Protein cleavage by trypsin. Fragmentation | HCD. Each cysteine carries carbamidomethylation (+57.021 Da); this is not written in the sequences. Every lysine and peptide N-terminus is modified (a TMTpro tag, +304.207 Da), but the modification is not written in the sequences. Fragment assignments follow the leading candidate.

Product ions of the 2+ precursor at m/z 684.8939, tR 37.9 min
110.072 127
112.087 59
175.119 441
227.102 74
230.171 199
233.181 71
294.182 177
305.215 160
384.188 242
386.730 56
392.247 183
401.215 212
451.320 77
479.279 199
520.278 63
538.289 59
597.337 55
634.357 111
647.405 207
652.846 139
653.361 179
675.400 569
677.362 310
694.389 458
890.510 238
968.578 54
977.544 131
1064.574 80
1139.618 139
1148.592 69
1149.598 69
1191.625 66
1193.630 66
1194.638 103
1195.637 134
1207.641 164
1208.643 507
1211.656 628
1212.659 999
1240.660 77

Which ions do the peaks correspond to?
175.119 = y1 +R | 401.215 = y3 +PE | 597.337 = y5 +PV | 694.389 = y6 +P | 890.510 = y8 +PV | 977.544 = y9 +S | 392.247 = b1 +S | 479.279 = b2 +S | 675.400 = b4 +PV | 968.578 = b7 +PPV | 384.188 = y3-NH3 | 677.362 = y6-NH3 | 647.405 = a4 | 294.182 = internal PVP | 520.278 = internal PPVPE | 112.087 = Imm-R-NH3 | 305.215 = tag ion

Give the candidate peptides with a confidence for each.
SSPVPPVPER
How sure: 0.99

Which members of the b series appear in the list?
b1, b2, b4 and b7.

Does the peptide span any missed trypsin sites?
None were missed.

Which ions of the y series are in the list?
y1, y3, y5, y6, y8 and y9.

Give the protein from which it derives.
Protein FAM83H (FAM83H, Q6ZRV2, Homo sapiens), residues 924 to 933.